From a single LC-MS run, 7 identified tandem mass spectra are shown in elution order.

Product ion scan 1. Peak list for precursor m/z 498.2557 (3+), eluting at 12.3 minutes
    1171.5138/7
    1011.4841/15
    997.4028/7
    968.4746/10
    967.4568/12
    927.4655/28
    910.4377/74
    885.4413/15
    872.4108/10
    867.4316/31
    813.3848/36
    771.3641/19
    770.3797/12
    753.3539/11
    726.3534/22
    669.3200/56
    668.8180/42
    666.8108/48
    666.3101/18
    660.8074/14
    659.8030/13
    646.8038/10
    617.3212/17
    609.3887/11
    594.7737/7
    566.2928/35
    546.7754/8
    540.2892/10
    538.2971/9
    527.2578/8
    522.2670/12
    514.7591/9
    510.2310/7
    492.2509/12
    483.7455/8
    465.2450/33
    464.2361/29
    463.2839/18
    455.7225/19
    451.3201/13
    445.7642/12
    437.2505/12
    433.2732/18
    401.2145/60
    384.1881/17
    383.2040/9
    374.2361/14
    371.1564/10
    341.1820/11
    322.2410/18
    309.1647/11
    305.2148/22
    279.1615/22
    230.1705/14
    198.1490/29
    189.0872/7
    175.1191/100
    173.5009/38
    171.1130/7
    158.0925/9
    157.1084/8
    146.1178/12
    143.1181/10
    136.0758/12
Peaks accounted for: [(175.1191, "y1 +R"), (401.2145, "y3 +PE"), (279.1615, "y4^2 +R"), (927.4655, "y8"), (464.2361, "y8^2"), (514.7591, "y9^2 +T"), (465.2450, "b1 +(tmtpro)-C(cam)"), (566.2928, "b2 +T"), (546.7754, "b7^2"), (157.1084, "y1-18"), (158.0925, "y1-17"), (383.2040, "y3-18"), (384.1881, "y3-17"), (540.2892, "y4-17"), (726.3534, "y6-17"), (813.3848, "y7-17"), (910.4377, "y8-17"), (455.7225, "y8-17^2"), (1011.4841, "y9-17"), (437.2505, "a1"), (538.2971, "a2"), (492.2509, "precursor-18^3"), (371.1564, "internal PSGE"), (527.2578, "internal PSGER"), (305.2148, "whole tag")]
Candidate: (tmtpro)-C(cam)TPSGERPER (prob. 98%)
Explained intensity: 49%

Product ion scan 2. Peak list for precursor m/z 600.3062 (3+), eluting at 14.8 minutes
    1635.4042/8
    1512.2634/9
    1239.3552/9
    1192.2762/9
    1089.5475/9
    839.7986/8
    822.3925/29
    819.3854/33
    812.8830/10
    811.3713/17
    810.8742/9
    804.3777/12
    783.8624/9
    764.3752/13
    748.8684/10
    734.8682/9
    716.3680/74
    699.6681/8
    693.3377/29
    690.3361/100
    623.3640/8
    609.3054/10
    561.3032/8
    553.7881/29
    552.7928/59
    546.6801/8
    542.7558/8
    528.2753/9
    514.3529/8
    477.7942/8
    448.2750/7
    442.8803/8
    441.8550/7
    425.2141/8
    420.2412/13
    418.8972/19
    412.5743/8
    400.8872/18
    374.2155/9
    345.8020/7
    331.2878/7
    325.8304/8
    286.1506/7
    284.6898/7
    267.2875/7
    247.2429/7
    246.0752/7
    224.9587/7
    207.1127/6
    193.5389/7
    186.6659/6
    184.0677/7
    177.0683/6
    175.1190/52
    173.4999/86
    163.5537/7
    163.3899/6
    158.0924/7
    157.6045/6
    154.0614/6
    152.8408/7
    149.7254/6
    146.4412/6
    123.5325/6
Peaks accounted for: [(175.1190, "y1 +R"), (374.2155, "y3 +AQ"), (716.3680, "y7"), (553.7881, "y10^2 +AYR"), (690.3361, "y13^2 +GSE"), (420.2412, "b1 +(tmtpro)-D"), (693.3377, "b4 +GSE"), (764.3752, "b5 +A"), (748.8684, "b12^2"), (158.0924, "y1-17"), (286.1506, "y2-17"), (1089.5475, "y10-17"), (609.3054, "y11-18^2"), (804.3777, "b13-17^2")]
Candidate: (tmtpro)-DGSEAYRPGSTAQR (prob. 98%)
Explained intensity: 39%

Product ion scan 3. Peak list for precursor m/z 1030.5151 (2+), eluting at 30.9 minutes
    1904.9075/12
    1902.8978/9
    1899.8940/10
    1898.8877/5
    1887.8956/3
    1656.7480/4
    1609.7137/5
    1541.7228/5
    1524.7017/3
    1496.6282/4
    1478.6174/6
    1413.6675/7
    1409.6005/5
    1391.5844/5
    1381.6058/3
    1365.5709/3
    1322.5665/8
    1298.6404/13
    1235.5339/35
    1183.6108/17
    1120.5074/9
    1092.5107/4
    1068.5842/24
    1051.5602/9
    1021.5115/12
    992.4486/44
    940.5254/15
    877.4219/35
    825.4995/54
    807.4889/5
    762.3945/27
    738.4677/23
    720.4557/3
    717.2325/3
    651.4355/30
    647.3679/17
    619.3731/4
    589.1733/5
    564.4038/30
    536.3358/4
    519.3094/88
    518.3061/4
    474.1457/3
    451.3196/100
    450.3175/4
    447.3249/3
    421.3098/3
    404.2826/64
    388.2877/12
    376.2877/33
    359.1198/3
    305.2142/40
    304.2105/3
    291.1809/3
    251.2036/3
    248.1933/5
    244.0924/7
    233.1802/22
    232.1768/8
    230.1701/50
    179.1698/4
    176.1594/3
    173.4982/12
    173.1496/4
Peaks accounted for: [(451.3196, "y1 +K(tmtpro)"), (564.4038, "y2 +L"), (651.4355, "y3 +S"), (738.4677, "y4 +S"), (825.4995, "y5 +S"), (940.5254, "y6 +D"), (1068.5842, "y7 +Q"), (1183.6108, "y8 +D"), (1298.6404, "y9 +D"), (1413.6675, "y10 +D"), (1541.7228, "y11 +Q"), (1656.7480, "y12 +D"), (404.2826, "b1 +(tmtpro)-V"), (519.3094, "b2 +D"), (647.3679, "b3 +Q"), (762.3945, "b4 +D"), (877.4219, "b5 +D"), (992.4486, "b6 +D"), (1120.5074, "b7 +Q"), (1235.5339, "b8 +D"), (1322.5665, "b9 +S"), (1409.6005, "b10 +S"), (1496.6282, "b11 +S"), (1609.7137, "b12 +L"), (720.4557, "y4-18"), (807.4889, "y5-18"), (1051.5602, "y7-17"), (1524.7017, "y11-17"), (1391.5844, "b10-18"), (1478.6174, "b11-18"), (376.2877, "a1"), (619.3731, "a3"), (1092.5107, "a7"), (1381.6058, "a10"), (1021.5115, "precursor-18^2"), (244.0924, "internal DQ"), (359.1198, "internal DQD"), (474.1457, "internal DQDD"), (305.2142, "whole tag")]
Candidate: (tmtpro)-VDQDDDQDSSSLK(tmtpro) (prob. 99%)
Explained intensity: 80%

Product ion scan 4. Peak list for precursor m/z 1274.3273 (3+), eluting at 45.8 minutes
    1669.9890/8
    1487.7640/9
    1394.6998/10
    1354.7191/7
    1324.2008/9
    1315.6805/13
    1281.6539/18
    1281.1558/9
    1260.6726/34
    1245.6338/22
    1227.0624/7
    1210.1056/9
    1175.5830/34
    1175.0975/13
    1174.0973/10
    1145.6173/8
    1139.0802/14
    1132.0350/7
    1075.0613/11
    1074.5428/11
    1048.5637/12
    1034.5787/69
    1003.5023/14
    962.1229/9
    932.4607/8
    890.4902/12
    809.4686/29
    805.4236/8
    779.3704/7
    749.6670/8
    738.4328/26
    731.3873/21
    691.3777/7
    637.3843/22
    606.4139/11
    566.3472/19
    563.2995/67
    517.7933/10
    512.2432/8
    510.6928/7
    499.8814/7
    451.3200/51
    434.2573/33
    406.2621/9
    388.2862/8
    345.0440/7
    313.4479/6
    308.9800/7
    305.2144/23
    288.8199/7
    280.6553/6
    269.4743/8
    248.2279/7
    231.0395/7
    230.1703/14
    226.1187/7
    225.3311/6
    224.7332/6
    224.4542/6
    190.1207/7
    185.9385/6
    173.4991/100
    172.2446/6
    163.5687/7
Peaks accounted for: [(451.3200, "y1 +K(tmtpro)"), (566.3472, "y2 +D"), (637.3843, "y3 +A"), (738.4328, "y4 +T"), (809.4686, "y5 +A"), (1034.5787, "y8 +PGA"), (517.7933, "y8^2"), (1260.6726, "y10 +PE"), (434.2573, "b1 +(tmtpro)-E"), (563.2995, "b2 +E"), (731.3873, "b4 +PA"), (932.4607, "b7 +SGG"), (1003.5023, "b8 +A"), (1074.5428, "b9 +A"), (1175.5830, "b10 +T"), (1139.0802, "b18^2"), (1210.1056, "b20^2 +AA"), (1245.6338, "b21^2 +A"), (1281.1558, "b22^2 +A"), (1145.6173, "y9-18"), (406.2621, "a1"), (226.1187, "internal PGA"), (305.2144, "whole tag"), (1281.6539, "b22^2 M+1")]
Candidate: (tmtpro)-EEPASGGAATPAAADK(tmtpro)DEAAAAPEPGAATADK(tmtpro) (prob. 99%)
Explained intensity: 57%

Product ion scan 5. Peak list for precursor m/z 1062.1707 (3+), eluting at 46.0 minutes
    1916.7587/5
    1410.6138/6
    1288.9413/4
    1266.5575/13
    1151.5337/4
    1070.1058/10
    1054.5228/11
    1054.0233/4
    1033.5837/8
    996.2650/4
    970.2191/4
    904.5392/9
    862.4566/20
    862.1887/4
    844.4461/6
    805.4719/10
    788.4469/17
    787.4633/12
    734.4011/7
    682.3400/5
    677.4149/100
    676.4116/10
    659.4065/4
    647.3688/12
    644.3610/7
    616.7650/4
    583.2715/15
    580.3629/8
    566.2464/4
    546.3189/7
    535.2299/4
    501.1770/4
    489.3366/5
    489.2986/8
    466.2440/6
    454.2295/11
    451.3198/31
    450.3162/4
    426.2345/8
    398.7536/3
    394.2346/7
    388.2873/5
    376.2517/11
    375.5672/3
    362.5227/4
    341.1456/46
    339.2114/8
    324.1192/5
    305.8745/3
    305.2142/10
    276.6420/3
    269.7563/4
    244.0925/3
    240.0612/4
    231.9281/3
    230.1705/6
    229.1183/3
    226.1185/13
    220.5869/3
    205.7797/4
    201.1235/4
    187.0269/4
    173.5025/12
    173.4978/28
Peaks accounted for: [(451.3198, "y1 +K(tmtpro)"), (580.3629, "y2 +E"), (677.4149, "y3 +P"), (339.2114, "y3^2"), (805.4719, "y4 +Q"), (904.5392, "y5 +V"), (1033.5837, "y6 +E"), (489.2986, "b2 +(tmtpro)-PS"), (546.3189, "b3 +G"), (647.3688, "b4 +T"), (734.4011, "b5 +S"), (862.4566, "b6 +Q"), (1151.5337, "b8 +C(cam)E"), (1266.5575, "b9 +D"), (1410.6138, "b11 +GS"), (659.4065, "y3-18"), (787.4633, "y4-18"), (788.4469, "y4-17"), (394.2346, "y4-18^2"), (844.4461, "b6-18"), (201.1235, "internal DL-28"), (226.1185, "internal PQ"), (229.1183, "internal DL"), (244.0925, "internal QD"), (341.1456, "internal PQD"), (454.2295, "internal PQDL"), (501.1770, "internal C(cam)PQD"), (583.2715, "internal PQDLE"), (682.3400, "internal PQDLEV"), (305.2142, "whole tag")]
Candidate: (tmtpro)-PSGTSQC(cam)EDGSAGC(cam)PQDLEVQPEK(tmtpro) (prob. 99%)
Explained intensity: 67%

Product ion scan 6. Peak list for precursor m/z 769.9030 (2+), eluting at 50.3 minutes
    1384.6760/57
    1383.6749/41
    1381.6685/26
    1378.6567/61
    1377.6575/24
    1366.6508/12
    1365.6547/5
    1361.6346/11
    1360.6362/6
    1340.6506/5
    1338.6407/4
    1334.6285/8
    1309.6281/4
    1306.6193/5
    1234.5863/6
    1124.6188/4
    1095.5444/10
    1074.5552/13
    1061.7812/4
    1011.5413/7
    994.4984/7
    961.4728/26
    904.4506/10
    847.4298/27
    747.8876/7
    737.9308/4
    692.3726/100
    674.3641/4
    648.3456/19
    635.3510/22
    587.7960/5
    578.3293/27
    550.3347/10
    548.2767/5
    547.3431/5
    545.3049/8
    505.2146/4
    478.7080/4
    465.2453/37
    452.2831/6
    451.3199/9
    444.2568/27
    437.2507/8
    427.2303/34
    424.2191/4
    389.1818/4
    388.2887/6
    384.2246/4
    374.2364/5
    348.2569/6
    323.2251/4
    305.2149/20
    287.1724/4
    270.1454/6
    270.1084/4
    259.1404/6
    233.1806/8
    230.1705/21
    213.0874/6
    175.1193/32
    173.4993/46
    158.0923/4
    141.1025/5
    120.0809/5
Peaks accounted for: [(175.1193, "y1 +R"), (444.2568, "y4 +PAT"), (545.3049, "y5 +T"), (692.3726, "y6 +F"), (904.4506, "y8 +PD"), (961.4728, "y9 +G"), (1074.5552, "y10 +L"), (465.2453, "b1 +(tmtpro)-C(cam)"), (578.3293, "b2 +L"), (635.3510, "b3 +G"), (847.4298, "b5 +PD"), (994.4984, "b6 +F"), (1095.5444, "b7 +T"), (158.0923, "y1-17"), (259.1404, "y2-17"), (427.2303, "y4-17"), (674.3641, "y6-18"), (437.2507, "a1"), (550.3347, "a2"), (213.0874, "internal PD"), (270.1084, "internal GPD"), (270.1454, "internal TPA"), (120.0809, "imm. F"), (305.2149, "whole tag")]
Candidate: (tmtpro)-C(cam)LGPDFTPATR (prob. 99%)
Explained intensity: 49%

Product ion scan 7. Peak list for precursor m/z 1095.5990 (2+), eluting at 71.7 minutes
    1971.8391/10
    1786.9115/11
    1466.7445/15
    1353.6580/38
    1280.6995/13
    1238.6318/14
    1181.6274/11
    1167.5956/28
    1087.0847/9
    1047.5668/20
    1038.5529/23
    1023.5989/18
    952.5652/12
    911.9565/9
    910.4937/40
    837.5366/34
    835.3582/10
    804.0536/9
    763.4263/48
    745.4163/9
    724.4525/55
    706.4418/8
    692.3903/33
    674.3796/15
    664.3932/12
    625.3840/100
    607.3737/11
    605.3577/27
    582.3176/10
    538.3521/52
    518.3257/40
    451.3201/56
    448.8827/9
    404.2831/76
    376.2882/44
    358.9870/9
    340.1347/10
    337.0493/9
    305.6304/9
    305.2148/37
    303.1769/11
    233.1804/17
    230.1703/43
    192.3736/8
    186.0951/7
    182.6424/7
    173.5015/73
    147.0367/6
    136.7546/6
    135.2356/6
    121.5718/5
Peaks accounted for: [(451.3201, "y1 +K(tmtpro)"), (538.3521, "y2 +S"), (625.3840, "y3 +S"), (724.4525, "y4 +V"), (837.5366, "y5 +I"), (952.5652, "y6 +D"), (1023.5989, "y7 +A"), (1280.6995, "y9 +QE"), (1786.9115, "y14"), (404.2831, "b1 +(tmtpro)-V"), (518.3257, "b2 +N"), (605.3577, "b3 +S"), (692.3903, "b4 +S"), (763.4263, "b5 +A"), (910.4937, "b6 +F"), (1038.5529, "b7 +Q"), (1167.5956, "b8 +E"), (1238.6318, "b9 +A"), (1353.6580, "b10 +D"), (1466.7445, "b11 +I"), (607.3737, "y3-18"), (706.4418, "y4-18"), (674.3796, "b4-18"), (745.4163, "b5-18"), (376.2882, "a1"), (664.3932, "a4"), (1087.0847, "precursor-17^2"), (305.2148, "whole tag")]
Candidate: (tmtpro)-VNSSAFQEADIVSSK(tmtpro) (prob. 99%)
Explained intensity: 74%

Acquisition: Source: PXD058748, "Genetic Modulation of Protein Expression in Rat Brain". Source species: Rattus norvegicus. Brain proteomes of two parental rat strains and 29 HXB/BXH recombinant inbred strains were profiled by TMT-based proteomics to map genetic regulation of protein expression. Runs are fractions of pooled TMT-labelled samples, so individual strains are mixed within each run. Recorded for this sample: material: whole brain. Peptides were generated by digestion with trypsin. The measurements used Orbitrap Fusion as the mass spectrometer and HCD for fragmentation.